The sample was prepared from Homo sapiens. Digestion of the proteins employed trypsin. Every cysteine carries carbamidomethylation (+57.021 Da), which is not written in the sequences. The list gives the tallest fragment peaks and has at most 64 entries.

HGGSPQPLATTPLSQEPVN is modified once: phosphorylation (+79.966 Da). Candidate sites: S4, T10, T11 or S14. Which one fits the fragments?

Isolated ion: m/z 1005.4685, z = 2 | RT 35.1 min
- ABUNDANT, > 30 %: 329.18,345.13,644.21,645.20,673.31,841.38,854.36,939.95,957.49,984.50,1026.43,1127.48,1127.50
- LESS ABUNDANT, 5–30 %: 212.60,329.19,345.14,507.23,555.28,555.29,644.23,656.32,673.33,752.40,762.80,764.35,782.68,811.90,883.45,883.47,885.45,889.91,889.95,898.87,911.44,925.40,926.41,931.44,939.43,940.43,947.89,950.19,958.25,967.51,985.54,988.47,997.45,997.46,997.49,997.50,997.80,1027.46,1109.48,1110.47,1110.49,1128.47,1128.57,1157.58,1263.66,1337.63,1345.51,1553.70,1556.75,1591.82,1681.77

HGGS(+79.97)PQPLATTPLSQEPVN, modified at S4. The modification must be on S4, not on T10, to fit b6 at 644.21, b8 at 854.36 and b9 at 925.40. For b6 at 644.21, y9 at 984.50 and b10 at 1026.43, S4 gives a match and placement on T11 gives none. Ion evidence (b6 at 644.21, b10 at 1026.43 and b11 at 1127.48) fits S4, not S14.

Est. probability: 99%
Fragment annotation: 644.21: b6, 1127.48: b11, 329.18: y3, 1026.43: b10, 984.50: y9, 673.31: y6, 841.38: b16 2+, 854.36: b8, 883.45: y8, 925.40: b9, 555.28: internal PLSQE, 345.14: internal SQE, 1110.47: b11-NH3, 1109.48: b11-H2O, 889.91: b17 2+, 1681.77: b16, 939.43: b18 2+, 1337.63: b13, 1591.82: y15